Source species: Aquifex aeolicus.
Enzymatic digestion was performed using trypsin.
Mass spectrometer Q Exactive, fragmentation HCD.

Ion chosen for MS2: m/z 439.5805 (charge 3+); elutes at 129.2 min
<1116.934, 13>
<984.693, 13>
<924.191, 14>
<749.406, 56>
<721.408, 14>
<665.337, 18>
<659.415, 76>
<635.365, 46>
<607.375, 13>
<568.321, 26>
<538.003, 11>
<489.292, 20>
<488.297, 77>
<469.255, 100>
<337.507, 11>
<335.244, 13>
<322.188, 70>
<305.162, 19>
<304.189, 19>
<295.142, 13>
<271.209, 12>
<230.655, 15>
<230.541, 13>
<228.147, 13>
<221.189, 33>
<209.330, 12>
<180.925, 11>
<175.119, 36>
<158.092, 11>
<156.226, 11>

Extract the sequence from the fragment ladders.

The precursor's neutral mass is 1315.720 Da, given m/z 439.5805 and charge 3+.

y ions read from the C-terminal end; the starting point is water plus a proton (19.018):
y1 175.119: +156.101 = R
y2 322.188: +147.069 = F
y3 469.255: +147.067 = F
y4 568.321: +99.066 = V
Between the last y ion and the whole peptide (MH+): 748.41 = a gap of unknown composition

From a start of one proton (1.007), the b ions read from the N-terminal end:
b2 228.147: +227.140 = possibly A + R, or L/I + N, or Q + V (order not shown)
b4 488.297: +260.150 = possibly F + L/I (order not shown)
b5 635.365: +147.068 = F
b6 749.406: +114.041 = N

So far the sequence reads [227.140][260.150]FNVFFR, with masses in place of the unread parts.

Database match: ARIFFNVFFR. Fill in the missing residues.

The gap of 227.140 is AR, calculated 227.138.
The gap of 260.150 is IF, calculated 260.152.
The peptide's calculated mass is 1315.719 Da.

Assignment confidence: very strong
Labelled peaks: 158.09 = y1-NH3 | 175.12 = y1 | 228.15 = b2 | 295.14 = internal FF | 305.16 = y2-NH3 | 322.19 = y2 | 469.26 = y3 | 488.30 = b4 | 568.32 = y4 | 607.38 = a5 | 635.37 = b5 | 665.34 = y5-NH3 | 721.41 = a6 | 749.41 = b6